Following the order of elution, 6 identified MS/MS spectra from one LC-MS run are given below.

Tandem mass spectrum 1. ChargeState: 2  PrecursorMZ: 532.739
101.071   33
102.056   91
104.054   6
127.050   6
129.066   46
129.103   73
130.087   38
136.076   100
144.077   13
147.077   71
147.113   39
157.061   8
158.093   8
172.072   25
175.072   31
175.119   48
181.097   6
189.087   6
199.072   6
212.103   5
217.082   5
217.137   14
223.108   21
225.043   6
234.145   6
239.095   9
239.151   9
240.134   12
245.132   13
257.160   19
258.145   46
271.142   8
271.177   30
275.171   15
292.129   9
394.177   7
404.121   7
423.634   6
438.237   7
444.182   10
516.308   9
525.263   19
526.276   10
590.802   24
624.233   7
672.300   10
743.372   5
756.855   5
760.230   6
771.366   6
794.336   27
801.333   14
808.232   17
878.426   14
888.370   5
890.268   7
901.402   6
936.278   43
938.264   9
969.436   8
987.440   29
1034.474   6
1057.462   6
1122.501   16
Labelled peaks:
147.113	y1
234.145	y2
394.177	y3
624.233	y5
794.336	y7
172.072	b2
271.142	b3
129.103	y1-H2O
130.087	y1-NH3
144.077	a2
Best hit: NGVGIDDC(cam)SK
Match confidence: very likely, 90%
Modifications: carbamidomethylation on C8
Molecular formula: C41H69N13O18S
From protein: Ribosome maturation factor RimP (rimP, A0AA87THJ1)
Residues: 48-57
Measured neutral mass: 1063.463 Da
Order taken from the database: N1-G2, G4-I5

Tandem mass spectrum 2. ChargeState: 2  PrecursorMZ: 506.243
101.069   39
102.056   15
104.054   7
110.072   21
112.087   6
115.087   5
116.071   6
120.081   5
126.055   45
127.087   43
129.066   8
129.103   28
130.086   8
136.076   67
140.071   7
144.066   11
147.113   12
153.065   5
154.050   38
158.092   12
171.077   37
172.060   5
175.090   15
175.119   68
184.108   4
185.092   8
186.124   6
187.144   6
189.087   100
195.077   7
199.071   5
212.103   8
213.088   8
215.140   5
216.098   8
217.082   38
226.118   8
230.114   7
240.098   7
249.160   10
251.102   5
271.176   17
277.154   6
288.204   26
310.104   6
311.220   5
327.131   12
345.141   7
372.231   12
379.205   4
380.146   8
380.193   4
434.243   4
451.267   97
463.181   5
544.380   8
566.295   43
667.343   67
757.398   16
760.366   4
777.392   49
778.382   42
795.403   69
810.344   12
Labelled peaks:
175.119	y1
288.204	y2
451.267	y3
566.295	y4
667.343	y5
795.403	y6
217.082	b2
345.141	b3
158.092	y1-NH3
271.176	y2-NH3
434.243	y3-NH3
777.392	y6-H2O
778.382	y6-NH3
199.071	b2-H2O
327.131	b3-H2O
189.087	a2
212.103	QT-H2O internal
230.114	QT internal
249.160	YL-CO internal
277.154	YL internal
380.146	TDY internal
102.056	imm. E
112.087	imm. R-NH3
136.076	imm. Y
Best hit: SEQTDYLR
Match confidence: near certain, 99%
Modifications: none
Molecular formula: C42H66N12O17
From protein: Uncharacterized protein (HMPREF9195_00341, A0AA87NRL5)
Residues: 89-96
Measured neutral mass: 1010.471 Da
Order taken from the database: S1-E2

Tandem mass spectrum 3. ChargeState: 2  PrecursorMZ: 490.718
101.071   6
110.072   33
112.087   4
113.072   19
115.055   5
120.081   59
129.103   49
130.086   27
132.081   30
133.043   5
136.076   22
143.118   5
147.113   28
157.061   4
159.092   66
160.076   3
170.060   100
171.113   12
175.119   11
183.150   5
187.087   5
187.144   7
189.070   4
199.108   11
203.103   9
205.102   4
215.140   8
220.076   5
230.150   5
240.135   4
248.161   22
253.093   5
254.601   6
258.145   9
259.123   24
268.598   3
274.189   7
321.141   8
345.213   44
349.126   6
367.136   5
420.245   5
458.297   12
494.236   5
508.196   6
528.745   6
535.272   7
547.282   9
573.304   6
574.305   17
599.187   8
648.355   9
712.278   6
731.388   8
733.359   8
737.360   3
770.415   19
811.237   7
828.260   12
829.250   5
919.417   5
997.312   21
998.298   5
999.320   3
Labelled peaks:
175.119	y1
274.189	y2
547.282	y5
733.359	y6
133.043	a1
220.076	a2
112.087	imm. R-NH3
159.092	imm. W
Best hit: C(cam)SWGSEVR
Match confidence: very likely, 90%
Modifications: carbamidomethylation on C1
Molecular formula: C40H61N13O14S
From protein: Uncharacterized protein (HMPREF9195_01274, A0AA87TF27)
Residues: 104-111
Measured neutral mass: 979.421 Da
Order taken from the database: C1-S2, G4-E6

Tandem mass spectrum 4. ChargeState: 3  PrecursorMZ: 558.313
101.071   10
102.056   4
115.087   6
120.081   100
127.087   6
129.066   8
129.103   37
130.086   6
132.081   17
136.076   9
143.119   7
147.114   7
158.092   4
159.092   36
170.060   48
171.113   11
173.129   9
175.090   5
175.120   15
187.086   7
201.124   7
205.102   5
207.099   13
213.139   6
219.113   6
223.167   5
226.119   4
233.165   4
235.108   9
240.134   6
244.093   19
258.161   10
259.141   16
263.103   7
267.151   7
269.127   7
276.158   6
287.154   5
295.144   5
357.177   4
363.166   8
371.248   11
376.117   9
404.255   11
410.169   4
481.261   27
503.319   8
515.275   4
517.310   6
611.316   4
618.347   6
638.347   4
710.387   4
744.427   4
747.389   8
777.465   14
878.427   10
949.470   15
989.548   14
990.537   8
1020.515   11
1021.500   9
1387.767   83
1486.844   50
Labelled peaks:
175.120	y1
517.310	y4
777.465	y6
989.548	y8
1387.767	y11
1486.844	y12
158.092	y1-NH3
259.141	y2-NH3
258.161	a2
371.248	a3
101.071	imm. Q
102.056	imm. E
120.081	imm. F
159.092	imm. W
Best hit: WVIERPDLFIQTR
Match confidence: near certain, 99%
Modifications: none
Molecular formula: C78H121N21O20
From protein: Glycosyl hydrolase family 13 catalytic domain-containing protein (HMPREF9195_02376, A0AA87NNQ5)
Residues: 427-439
Measured neutral mass: 1671.917 Da
Order taken from the database: I3-R5, P6-D7, L8-F9, I10-T12
Probable co-eluting peptide: IGADFFAAMEDVKEK/3 at m/z 557.61, with y1 147.114, b2 171.113, y2 276.158, b4 357.177, y4 503.319, y5 618.347, y6 747.389, y7 878.427, y8 949.470

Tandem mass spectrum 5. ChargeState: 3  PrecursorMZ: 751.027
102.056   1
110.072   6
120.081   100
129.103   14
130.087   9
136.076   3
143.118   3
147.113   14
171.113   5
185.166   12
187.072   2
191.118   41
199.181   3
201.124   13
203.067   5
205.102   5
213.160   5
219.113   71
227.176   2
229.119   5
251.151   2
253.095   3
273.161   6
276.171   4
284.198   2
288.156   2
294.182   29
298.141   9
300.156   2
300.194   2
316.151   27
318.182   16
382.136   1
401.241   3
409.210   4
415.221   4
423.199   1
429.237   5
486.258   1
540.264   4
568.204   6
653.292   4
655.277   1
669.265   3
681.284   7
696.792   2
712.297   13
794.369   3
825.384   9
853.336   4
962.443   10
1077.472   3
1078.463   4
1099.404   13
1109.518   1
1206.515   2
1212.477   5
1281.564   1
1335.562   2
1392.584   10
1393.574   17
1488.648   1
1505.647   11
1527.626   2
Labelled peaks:
147.113	y1
294.182	y2
409.210	y3
655.277	y5
712.297	y6
825.384	y7
962.443	y8
1077.472	y9
1206.515	y10
1335.562	y11
1392.584	y12
696.792	y12^2
219.113	b2
318.182	b3
129.103	y1-H2O
130.087	y1-NH3
276.171	y2-H2O
1488.648	y13-NH3
191.118	a2
143.118	AV-CO internal
171.113	AV internal
185.166	VL-CO internal
187.072	GE internal
199.181	IL-CO internal
201.124	LS internal
203.067	SD internal
213.160	VL internal
227.176	IL internal
229.119	DI internal
251.151	HL internal
253.095	DH internal
284.198	AVL internal
298.141	LSD-H2O internal
300.156	LGE internal
300.194	VLS internal
316.151	LSD internal
382.136	EDH internal
415.221	VLSD internal
423.199	DHLG internal
429.237	LSDI internal
102.056	imm. E
110.072	imm. H
120.081	imm. F
Best hit: FAVLSDILGEEDHLGDMDFK
Match confidence: near certain, 99%
Modifications: none
Molecular formula: C100H151N23O34S
From protein: Polyribonucleotide nucleotidyltransferase (pnp, A0AA87NT67)
Residues: 473-492
Measured neutral mass: 2250.059 Da
Order taken from the database: F1-A2, L4-L8, D16-M17

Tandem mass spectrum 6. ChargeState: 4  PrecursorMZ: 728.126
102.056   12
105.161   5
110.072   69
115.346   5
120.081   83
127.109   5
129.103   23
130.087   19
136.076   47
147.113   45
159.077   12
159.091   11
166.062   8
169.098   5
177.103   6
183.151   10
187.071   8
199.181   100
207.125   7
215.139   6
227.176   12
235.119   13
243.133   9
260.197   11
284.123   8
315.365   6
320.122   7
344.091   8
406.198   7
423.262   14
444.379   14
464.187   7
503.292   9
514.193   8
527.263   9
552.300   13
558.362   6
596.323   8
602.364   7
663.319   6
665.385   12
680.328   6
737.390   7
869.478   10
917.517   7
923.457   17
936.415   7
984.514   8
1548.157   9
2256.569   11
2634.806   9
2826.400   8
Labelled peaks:
147.113	y1
260.197	y2
423.262	y3
552.300	y4
665.385	y5
869.478	y7
984.514	y8
227.176	b2
129.103	y1-H2O
130.087	y1-NH3
199.181	a2
159.077	DA-CO internal
169.098	AP internal
187.071	DA internal
207.125	PH-CO internal
215.139	EL-CO internal
235.119	PH internal
243.133	EL internal
284.123	DAP internal
320.122	DGF internal
406.198	IEY internal
464.187	PHND internal
527.263	LHEF internal
102.056	imm. E
110.072	imm. H
120.081	imm. F
136.076	imm. Y
Best hit: LLDAPLHEFLPHNDAELDGFIEYLK
Match confidence: very likely, 90%
Modifications: none
Molecular formula: C136H201N31O40
From protein: Pyruvate, phosphate dikinase (HMPREF9195_01616, A0AA87NSD1)
Residues: 607-631
Measured neutral mass: 2908.475 Da
Order taken from the database: D3-L17, G19-F20

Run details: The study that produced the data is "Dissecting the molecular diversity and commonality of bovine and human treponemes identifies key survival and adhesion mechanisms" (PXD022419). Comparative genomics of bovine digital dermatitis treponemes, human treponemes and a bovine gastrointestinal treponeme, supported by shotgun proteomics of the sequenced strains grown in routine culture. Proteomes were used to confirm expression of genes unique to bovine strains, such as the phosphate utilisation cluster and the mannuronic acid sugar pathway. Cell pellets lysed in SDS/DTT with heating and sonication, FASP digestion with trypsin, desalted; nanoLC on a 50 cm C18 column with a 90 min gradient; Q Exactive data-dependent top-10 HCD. Sample conditions: material: cell pellet. Enzyme used for proteolysis: trypsin. The spectra were recorded on Q Exactive.